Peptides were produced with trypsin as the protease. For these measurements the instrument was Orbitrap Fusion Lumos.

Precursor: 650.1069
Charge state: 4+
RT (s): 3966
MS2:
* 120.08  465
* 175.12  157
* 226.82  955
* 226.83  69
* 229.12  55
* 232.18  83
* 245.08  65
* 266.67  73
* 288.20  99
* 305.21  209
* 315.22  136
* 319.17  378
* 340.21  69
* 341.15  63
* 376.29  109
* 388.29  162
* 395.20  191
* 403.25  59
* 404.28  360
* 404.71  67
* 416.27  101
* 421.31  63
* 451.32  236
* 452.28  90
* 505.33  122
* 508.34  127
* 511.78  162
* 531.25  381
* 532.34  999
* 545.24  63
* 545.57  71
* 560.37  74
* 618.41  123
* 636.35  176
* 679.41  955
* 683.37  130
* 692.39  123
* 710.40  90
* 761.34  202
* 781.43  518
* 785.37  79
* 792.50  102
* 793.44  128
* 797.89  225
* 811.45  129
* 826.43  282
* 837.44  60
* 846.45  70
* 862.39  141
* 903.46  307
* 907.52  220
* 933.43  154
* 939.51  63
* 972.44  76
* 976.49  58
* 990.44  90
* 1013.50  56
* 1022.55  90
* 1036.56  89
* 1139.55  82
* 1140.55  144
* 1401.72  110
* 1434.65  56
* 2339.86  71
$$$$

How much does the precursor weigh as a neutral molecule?
Using (m/z − 1.00728) × 4, the mass is 2596.398 Da.

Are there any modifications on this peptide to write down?
Yes. Reportable: a TMTpro tag on the N-terminus and a TMTpro tag on K9.

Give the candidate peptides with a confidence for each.
[TMTpro]-VQFIDEPVK[TMTpro]ATTEPDGSR (99%)

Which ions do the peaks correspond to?
175.12: y1; 319.17: y3; 531.25: y5; 761.34: y7; 862.39: y8; 933.43: y9; 683.37: y10++; 781.43: y12++; 903.46: y14++; 404.28: b1; 532.34: b2; 679.41: b3; 792.50: b4; 907.52: b5; 1036.56: b6; 837.44: y13-NH3++; 376.29: a1; 229.12: ID internal; 245.08: DE internal; 120.08: immonium F; 305.21: whole tag

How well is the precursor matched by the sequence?
Error in ppm: -0.3 (calculated m/z 650.1071).

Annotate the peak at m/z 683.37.
The peak at m/z 683.37 belongs to y10++, i.e. the last 10 residues (KATTEPDGSR), charge 2+.

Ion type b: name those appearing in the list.
b1, b2, b3, b4, b5 and b6.

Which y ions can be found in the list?
y1, y3, y5, y7, y8, y9, y10, y12 and y14.